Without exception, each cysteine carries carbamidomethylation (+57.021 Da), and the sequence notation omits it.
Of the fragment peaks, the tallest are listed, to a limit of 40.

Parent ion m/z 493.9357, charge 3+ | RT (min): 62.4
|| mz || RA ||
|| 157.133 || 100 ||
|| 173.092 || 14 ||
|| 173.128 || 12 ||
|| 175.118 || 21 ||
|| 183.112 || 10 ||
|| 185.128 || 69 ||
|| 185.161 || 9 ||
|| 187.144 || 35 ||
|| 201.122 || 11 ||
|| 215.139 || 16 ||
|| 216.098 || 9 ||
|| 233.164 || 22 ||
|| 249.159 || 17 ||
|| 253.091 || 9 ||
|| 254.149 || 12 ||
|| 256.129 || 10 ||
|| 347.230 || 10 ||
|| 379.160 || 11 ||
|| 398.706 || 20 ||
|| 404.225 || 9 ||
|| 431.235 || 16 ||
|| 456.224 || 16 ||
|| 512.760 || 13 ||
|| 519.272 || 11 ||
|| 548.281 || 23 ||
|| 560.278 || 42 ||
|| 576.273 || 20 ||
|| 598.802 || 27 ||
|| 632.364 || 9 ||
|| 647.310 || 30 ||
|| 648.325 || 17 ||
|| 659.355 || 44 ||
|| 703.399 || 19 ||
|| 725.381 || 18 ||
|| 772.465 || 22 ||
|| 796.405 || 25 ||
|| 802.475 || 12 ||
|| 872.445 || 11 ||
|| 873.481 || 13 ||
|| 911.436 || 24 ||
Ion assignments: y(1) +R (175.118); y(5) (431.235); y(6) +E (560.278); y(8) +HV (796.405); y(8)++ (398.706); y(9) +D (911.436); y(9)++ (456.224); y(10)++ +L (512.760); y(11)++ +A (548.281); y(12)++ +T (598.802); b(2) +AL (185.128); a(2) (157.133); TA internal (173.092); VT-CO internal (173.128); VT-H2O internal (183.112); VT internal (201.122); DH internal (253.091)
Putative IDs:
1. ALVTALDHVEAGGAR - 99%
Modified residues: none; Chemical formula: C63H106N20O21; Precursor mass error: +0.8 ppm; Bond coverage: 9 of 14; From protein: Acyl-CoA hydratase (paaG, Q1LIJ1); Protein positions: 54-68; Species: Cupriavidus metallidurans; Measured neutral mass: 1478.785 Da; Residues the ladder does not order: A1-L2, H8-V9, A11-A14

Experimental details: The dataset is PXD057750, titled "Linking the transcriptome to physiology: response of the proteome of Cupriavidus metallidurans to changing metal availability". This one is from Cupriavidus metallidurans CH34. Sample details: medium: Tris-buffered mineral salt medium with sodium gluconate. Peptides were generated by digestion with trypsin. MS/MS on Orbitrap Exploris 480, fragmentation by HCD.